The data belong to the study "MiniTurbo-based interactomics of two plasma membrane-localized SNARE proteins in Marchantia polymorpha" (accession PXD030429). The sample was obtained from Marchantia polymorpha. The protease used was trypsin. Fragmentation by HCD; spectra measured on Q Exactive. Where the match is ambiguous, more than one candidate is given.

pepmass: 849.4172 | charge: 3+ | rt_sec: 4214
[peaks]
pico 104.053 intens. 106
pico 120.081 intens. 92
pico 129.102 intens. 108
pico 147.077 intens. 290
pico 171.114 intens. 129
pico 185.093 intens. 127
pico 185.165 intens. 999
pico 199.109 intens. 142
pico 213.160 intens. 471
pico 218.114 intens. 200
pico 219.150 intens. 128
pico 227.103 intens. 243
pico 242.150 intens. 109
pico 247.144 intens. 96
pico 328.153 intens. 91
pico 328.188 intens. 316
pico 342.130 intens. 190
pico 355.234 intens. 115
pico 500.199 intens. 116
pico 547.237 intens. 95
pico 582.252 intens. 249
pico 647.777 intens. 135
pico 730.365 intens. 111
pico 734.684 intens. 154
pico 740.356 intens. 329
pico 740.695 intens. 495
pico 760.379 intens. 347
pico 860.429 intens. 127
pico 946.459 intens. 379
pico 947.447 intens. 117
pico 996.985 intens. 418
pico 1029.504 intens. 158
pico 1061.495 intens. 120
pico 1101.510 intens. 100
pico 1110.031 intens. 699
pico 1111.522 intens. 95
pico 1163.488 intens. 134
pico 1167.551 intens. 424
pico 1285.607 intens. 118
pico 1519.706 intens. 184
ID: IVDPETGDSLPHGQAGEIC[Carbamidomethyl]IRGPQ
Reliability: high
PTMs: carbamidomethylation on C19 | Precursor error: +2.6 ppm | Matched intensity: 71% | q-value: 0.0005 | From protein: 4-coumarate--CoA ligase (AXG93_1953s1040, A0A176VST6)
Annotation: 147.08 -> y1, 185.17 -> a2, 213.16 -> b2, 227.10 -> y2-17, 328.15 -> int PET, 328.19 -> b3, 342.13 -> int DPE, 500.20 -> int PETGD, 730.37 -> y6, 740.36 -> y21^3, 740.70 -> y21^3 M+1, 760.38 -> y14^2, 860.43 -> y16^2, 946.46 -> y18^2, 996.99 -> y19^2, 1029.50 -> y9, 1061.50 -> y20^2, 1101.51 -> y21-17^2, 1110.03 -> y21^2, 1167.55 -> y22^2